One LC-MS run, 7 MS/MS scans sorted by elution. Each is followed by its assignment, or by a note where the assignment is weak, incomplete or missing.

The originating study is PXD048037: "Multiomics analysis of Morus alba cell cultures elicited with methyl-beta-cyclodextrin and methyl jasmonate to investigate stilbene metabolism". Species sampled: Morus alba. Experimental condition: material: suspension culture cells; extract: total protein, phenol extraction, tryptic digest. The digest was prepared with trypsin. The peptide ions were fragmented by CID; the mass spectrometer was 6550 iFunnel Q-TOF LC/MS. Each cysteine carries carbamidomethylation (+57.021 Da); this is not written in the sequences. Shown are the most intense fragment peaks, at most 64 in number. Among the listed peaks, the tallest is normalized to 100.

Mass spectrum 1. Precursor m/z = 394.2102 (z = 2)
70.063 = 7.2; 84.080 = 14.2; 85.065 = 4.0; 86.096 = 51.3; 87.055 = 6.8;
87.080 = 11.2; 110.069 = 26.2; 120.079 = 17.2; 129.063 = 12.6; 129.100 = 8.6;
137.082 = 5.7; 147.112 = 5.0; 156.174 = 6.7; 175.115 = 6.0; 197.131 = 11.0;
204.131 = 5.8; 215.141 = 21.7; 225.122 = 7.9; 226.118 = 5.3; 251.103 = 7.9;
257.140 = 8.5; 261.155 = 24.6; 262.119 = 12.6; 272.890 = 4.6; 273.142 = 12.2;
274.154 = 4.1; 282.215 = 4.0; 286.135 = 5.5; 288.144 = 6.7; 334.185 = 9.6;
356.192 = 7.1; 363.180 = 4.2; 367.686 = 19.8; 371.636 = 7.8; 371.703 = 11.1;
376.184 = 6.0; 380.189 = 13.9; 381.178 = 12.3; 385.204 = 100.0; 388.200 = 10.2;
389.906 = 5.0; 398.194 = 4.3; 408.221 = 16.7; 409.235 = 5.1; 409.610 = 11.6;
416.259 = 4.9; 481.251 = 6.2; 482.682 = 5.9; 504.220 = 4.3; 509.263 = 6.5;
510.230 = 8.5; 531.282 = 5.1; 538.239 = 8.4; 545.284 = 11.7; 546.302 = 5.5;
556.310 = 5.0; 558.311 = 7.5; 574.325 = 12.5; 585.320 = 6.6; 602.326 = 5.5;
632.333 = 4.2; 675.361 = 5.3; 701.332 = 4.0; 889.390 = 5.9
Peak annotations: y1 +K = 147.112 | y2 +G = 204.131 | y3 +G = 261.155 | y4 +F = 408.221 | b3 +LHE = 380.189 | y1-H2O = 129.100 | precursor-H2O 2+ = 385.204 | K-NH3 immonium = 84.080 | L/I immonium = 86.096 | H immonium = 110.069 | F immonium = 120.079
Possible sequences: {"LHEFGGK": 0.50, "LEHFGGK": 0.40}
The peaks leave doubt about the order of one residue pair.

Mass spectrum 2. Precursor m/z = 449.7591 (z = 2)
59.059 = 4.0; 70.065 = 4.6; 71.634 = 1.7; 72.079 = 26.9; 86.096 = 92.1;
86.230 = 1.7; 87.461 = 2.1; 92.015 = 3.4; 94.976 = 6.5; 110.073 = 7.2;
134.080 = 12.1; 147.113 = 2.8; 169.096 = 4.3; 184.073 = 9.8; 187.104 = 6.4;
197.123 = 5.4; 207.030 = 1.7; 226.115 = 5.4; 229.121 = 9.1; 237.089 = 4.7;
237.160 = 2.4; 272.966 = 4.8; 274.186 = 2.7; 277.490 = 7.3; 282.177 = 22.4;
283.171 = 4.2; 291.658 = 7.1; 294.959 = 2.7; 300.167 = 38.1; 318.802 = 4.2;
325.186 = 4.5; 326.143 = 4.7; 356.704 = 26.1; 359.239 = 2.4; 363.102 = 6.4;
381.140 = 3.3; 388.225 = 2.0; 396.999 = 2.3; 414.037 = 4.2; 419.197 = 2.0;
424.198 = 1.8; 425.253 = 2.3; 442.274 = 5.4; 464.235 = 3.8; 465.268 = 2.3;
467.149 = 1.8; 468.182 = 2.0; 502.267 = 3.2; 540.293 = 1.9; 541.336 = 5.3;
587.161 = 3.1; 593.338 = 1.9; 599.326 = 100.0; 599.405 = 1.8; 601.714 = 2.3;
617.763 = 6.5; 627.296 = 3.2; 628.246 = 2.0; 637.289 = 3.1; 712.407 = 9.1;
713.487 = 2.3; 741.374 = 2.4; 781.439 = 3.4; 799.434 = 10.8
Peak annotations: y2 +VR = 274.186 | y3 +N = 388.225 | y4 +N = 502.267 | y5 +P = 599.326 | y5 2+ = 300.167 | y6 +I = 712.407 | y6 2+ = 356.704 | y7 +S = 799.434 | b2 +VS = 187.104 | y5-NH3 2+ = 291.658 | y7-H2O = 781.439 | b2-H2O = 169.096 | b3-H2O = 282.177 | IPN internal = 325.186 | PNN internal = 326.143 | P immonium = 70.065 | V immonium = 72.079 | L/I immonium = 86.096
Possible sequences: {"VSIPNNVR": 0.99}
Modifications: none | Mass error: +0.5 ppm | Explained intensity: 67%

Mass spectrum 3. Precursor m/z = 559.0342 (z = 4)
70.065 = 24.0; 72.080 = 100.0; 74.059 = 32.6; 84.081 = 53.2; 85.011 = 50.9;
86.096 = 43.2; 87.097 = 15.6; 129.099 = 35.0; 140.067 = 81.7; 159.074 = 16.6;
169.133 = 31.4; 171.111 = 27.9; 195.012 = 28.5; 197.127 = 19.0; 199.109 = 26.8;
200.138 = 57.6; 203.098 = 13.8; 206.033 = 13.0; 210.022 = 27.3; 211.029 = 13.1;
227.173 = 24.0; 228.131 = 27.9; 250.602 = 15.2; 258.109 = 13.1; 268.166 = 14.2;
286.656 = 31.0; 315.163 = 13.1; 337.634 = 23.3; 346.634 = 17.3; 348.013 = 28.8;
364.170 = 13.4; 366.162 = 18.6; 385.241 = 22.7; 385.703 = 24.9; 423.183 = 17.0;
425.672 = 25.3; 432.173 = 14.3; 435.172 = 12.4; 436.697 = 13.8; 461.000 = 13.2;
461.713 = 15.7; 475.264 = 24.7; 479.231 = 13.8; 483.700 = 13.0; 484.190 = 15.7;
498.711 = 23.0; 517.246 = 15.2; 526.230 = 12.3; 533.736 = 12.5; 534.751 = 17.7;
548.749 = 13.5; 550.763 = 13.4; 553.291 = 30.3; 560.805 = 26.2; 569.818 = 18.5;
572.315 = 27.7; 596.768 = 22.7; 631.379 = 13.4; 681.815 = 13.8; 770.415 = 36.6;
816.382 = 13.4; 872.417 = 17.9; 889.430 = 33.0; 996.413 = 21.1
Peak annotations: y5 = 475.264 | y6 +P = 572.315 | y6 2+ = 286.656 | y8 +PT = 770.415 | y12 2+ = 569.818 | b11 = 996.413 | b11 2+ = 498.711 | b13 2+ +VP = 596.768 | b15 2+ +VA = 681.815 | y12-H2O 2+ = 560.805 | b9-H2O 2+ = 425.672 | PVA internal = 268.166 | P immonium = 70.065 | V immonium = 72.080 | T immonium = 74.059
Possible sequences: {"HHSSSSSASAGVPVATPTPTAGAR": 0.90}
Modifications: none | Mass error: +8.7 ppm | Explained intensity: 28%

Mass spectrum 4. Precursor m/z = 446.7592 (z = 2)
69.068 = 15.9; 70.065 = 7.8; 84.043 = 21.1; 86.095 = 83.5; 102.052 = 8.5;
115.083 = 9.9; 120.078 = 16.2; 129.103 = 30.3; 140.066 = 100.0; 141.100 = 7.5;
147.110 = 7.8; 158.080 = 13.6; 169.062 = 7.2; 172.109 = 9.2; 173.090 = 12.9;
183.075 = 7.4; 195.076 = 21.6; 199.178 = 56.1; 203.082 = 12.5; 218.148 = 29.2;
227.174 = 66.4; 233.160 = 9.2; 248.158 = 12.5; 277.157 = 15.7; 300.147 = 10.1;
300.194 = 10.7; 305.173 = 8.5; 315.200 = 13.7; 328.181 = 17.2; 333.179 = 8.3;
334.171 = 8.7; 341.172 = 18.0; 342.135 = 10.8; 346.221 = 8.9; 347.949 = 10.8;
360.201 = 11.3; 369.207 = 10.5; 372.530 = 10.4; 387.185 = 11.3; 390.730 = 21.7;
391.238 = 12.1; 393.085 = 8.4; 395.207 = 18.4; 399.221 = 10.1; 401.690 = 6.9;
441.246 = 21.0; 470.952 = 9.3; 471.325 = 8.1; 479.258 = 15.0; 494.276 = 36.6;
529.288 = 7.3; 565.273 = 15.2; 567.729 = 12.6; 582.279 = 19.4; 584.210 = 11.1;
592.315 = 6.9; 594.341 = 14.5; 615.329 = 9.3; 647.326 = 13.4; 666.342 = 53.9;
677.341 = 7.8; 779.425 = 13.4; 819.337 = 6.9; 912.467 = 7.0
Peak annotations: y1 +K = 147.110 | y2 +A = 218.148 | y3 +D = 333.179 | y6 +YAV = 666.342 | y7 +L = 779.425 | b2 +IL = 227.174 | a2 = 199.178 | L/I immonium = 86.095
Possible sequences: {"ILYAVDAK": 0.90}
Modifications: none | Mass error: -3.0 ppm | Explained intensity: 29%

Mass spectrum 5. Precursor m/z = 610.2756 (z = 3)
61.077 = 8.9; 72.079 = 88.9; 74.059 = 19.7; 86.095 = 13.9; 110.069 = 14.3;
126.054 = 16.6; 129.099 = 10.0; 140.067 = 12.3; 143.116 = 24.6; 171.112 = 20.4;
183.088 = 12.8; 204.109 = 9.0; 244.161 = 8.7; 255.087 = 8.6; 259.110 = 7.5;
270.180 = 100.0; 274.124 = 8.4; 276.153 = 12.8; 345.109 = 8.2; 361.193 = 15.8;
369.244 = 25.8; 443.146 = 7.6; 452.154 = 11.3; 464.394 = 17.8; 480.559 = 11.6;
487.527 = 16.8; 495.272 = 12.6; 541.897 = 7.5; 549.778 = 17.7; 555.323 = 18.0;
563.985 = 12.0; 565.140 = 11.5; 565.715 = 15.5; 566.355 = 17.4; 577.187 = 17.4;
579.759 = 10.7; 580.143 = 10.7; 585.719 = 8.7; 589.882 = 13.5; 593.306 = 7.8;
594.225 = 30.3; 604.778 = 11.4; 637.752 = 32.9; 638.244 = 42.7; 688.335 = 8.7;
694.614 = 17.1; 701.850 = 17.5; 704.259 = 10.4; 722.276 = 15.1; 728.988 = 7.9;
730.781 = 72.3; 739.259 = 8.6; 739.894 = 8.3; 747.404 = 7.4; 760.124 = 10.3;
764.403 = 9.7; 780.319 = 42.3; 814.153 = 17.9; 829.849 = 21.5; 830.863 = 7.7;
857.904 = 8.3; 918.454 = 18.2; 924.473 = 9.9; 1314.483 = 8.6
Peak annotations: y9 2+ = 565.715 | y10 2+ +G = 594.225 | y12 2+ +WS = 730.781 | y13 2+ +V = 780.319 | y14 2+ +V = 829.849 | b2 +GI = 171.112 | b3 +V = 270.180 | b4 +V = 369.244 | b5 +W = 555.323 | a2 = 143.116 | V immonium = 72.079 | L/I immonium = 86.095 | H immonium = 110.069
Possible sequences: {"GIVVWSGNDDQCHDAR": 0.90}
Modifications: only the fixed ones | Mass error: +5.0 ppm | Explained intensity: 43%

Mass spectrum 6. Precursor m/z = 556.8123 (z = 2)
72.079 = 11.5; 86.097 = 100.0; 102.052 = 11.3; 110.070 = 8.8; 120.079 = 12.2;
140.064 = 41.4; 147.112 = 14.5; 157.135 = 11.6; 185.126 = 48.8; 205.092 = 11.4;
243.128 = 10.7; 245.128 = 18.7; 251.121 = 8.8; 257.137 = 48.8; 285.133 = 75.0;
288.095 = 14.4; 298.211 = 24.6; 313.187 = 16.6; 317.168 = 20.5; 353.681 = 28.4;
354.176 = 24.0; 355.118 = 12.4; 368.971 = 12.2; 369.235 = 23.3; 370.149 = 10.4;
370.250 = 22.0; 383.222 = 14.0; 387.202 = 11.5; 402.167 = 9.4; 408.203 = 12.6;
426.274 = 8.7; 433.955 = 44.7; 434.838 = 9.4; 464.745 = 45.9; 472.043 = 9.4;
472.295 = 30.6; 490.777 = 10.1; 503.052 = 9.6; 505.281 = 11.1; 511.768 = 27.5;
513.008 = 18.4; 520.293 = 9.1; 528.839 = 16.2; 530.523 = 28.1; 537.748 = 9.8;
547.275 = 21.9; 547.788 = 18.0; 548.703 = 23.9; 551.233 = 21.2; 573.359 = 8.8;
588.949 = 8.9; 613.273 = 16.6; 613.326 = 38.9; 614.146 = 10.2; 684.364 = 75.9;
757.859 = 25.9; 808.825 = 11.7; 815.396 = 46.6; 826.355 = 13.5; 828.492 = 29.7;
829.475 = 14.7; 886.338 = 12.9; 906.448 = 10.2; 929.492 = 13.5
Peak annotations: y1 +K = 147.112 | y7 = 613.326 | y8 +A = 684.364 | y9 +M = 815.396 | y9 2+ = 408.203 | y10 2+ +L = 464.745 | b2 +AL = 185.126 | b3 +L = 298.211 | a2 = 157.135 | L/I immonium = 86.097
Possible sequences: {"ALLMAGPPGTGK": 0.90}
Modifications: none | Mass error: +3.7 ppm | Explained intensity: 30%

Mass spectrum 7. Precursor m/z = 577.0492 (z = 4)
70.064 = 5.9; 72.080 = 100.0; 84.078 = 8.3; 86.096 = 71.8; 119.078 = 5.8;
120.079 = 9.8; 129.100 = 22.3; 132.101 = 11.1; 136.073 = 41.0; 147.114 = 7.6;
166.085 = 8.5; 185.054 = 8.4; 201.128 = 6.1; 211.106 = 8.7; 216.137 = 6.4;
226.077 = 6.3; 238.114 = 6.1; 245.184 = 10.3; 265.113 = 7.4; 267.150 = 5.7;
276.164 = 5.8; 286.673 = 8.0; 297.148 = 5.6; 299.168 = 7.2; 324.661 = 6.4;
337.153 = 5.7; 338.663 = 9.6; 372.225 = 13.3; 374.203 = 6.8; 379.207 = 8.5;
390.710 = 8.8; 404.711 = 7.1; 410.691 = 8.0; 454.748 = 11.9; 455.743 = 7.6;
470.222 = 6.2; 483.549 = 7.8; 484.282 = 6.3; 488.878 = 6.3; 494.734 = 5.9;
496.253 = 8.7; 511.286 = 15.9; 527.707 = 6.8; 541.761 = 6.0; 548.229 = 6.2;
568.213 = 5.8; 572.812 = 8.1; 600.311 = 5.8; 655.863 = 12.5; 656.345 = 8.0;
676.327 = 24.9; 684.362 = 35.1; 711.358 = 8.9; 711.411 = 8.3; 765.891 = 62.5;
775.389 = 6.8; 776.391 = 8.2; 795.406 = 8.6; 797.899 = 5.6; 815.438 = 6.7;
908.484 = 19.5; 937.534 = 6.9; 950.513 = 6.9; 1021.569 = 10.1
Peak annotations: y1 +K = 147.114 | y3 +PQ = 372.225 | y6 +PLE = 711.411 | y11 2+ = 655.863 | y12 2+ +G = 684.362 | y13 2+ +Y = 765.891 | y14 2+ +V = 815.438 | b6 = 676.327 | b6 2+ = 338.663 | b7 +V = 775.389 | b14 2+ = 797.899 | y5-NH3 2+ = 299.168 | y8-H2O = 950.513 | P immonium = 70.064 | V immonium = 72.080 | L/I immonium = 86.096 | F immonium = 120.079 | Y immonium = 136.073
Possible sequences: {"FKVGDEVYGDINEKPLEPQK": 0.90}
Modifications: none | Mass error: +1.7 ppm | Explained intensity: 54%